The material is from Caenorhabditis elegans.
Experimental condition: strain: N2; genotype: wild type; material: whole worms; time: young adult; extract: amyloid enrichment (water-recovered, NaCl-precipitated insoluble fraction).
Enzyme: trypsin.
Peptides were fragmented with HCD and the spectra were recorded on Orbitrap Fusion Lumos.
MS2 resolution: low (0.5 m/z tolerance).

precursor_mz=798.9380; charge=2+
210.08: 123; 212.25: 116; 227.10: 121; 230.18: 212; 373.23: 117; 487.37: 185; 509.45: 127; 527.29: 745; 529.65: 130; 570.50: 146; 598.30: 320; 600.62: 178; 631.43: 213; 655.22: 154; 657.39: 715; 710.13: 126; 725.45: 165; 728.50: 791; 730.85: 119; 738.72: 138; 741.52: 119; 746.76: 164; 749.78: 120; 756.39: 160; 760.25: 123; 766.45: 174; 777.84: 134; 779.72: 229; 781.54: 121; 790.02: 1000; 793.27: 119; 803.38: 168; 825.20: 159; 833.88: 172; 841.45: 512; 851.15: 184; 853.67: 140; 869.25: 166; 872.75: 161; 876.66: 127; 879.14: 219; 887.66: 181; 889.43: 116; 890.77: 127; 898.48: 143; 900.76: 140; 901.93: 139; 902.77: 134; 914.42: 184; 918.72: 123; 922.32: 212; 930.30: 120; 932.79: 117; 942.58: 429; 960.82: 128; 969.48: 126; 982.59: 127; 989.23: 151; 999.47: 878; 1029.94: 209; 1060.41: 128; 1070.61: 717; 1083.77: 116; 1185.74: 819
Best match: (pyro)-QATKDAGTIAGLNVVR
Conf.: confident, 99%
Modifications: cyclisation to pyroglutamate on the N-terminus
Chemical formula: C68H117N21O23
Calculated monoisotopic mass: 1595.8631 Da
Matched intensity: 54%
Residues the ladder does not order: Q1-K4, V14-R16
Annotation: y_3+ 373.23; y_4+ 487.37; y_5+ 600.62; y_6+ 657.39; y_7+ 728.50; y_8+ 841.45; y_9+ 942.58; y_10+ 999.47; y_11+ 1070.61; y_12+ 1185.74; b_5+ 527.29; b_6+ 598.30; b_7+ 655.22; b_8+ 756.39; b_9+ 869.25; y_10-NH3+ 982.59; parent-H2O++ 790.02